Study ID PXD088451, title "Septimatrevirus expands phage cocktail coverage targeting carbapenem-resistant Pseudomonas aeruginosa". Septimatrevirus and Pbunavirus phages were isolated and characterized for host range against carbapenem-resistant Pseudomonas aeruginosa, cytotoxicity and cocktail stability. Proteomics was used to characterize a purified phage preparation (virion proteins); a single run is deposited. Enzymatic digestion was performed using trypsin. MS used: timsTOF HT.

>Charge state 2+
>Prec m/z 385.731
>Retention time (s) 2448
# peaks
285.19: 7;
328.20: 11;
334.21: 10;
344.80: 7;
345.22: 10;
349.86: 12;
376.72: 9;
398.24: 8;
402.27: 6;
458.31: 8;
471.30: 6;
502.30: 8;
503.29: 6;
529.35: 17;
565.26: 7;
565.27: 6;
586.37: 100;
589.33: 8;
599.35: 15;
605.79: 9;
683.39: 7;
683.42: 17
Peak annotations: {"y3": 345.22, "y4": 458.31, "y5": 529.35, "y6": 586.37, "y7": 683.42, "y3-NH3": 328.20, "parent-H2O²⁺": 376.72}
Peptide call: SPGALLGR (secure, 99%)
Elemental formula: C33H59N11O10; Calculated monoisotopic mass: 769.4446 Da; Bond coverage: 5 of 7; Neutral mass: 769.447 Da